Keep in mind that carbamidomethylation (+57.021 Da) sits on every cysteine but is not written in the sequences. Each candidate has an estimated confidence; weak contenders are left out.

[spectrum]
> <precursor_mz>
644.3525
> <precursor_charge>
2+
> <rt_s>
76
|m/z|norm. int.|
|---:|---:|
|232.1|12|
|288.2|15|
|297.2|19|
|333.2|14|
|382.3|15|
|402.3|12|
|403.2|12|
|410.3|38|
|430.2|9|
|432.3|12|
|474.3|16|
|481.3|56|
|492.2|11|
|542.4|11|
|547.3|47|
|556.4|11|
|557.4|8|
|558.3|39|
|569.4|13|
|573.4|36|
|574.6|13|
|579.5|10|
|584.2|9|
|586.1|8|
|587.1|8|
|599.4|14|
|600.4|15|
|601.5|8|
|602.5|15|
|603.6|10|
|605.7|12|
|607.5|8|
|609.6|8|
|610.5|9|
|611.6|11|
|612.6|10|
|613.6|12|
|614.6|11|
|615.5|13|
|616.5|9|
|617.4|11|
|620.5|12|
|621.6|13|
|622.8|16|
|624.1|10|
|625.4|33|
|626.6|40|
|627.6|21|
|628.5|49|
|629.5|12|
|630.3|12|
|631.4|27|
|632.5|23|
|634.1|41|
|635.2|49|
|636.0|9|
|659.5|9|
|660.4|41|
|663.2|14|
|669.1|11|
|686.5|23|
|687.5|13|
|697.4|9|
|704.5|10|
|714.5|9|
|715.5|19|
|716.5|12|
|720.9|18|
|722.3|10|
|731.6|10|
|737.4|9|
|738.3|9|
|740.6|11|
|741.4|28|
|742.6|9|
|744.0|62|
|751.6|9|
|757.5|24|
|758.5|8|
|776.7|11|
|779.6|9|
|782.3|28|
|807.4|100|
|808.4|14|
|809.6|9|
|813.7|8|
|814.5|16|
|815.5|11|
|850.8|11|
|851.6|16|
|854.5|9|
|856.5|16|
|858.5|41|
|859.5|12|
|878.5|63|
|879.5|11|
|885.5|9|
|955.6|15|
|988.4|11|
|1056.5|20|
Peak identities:
m/z 232.1: y(2)
m/z 333.2: y(3)
m/z 432.3: y(4)
m/z 547.3: y(5)
m/z 660.4: y(6)
m/z 807.4: y(7)
m/z 878.5: y(8)
m/z 297.2: b(3)
m/z 410.3: b(4)
m/z 481.3: b(5)
m/z 628.5: b(6)
m/z 741.4: b(7)
m/z 856.5: b(8)
m/z 955.6: b(9)
m/z 1056.5: b(10)
m/z 382.3: a(4)
m/z 635.2: prec-H2O++
m/z 629.5: b(6) 13C
m/z 742.6: b(7) 13C
m/z 808.4: y(7) 13C
m/z 879.5: y(8) 13C
Proposed peptide: (+26)-VGNLAFLDVTGR - 0.85; or another sequence or form - 0.15
Modifications: an acetaldehyde adduct on the N-terminus
Calculated mass: 1286.6983 Da
Error: -6.1 ppm
Neutral mass: 1286.690 Da

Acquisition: Proteins were cut into peptides with trypsin. Mass spectrometer: LTQ Orbitrap Velos. Low-resolution MS/MS; allow 0.5 m/z on fragment masses.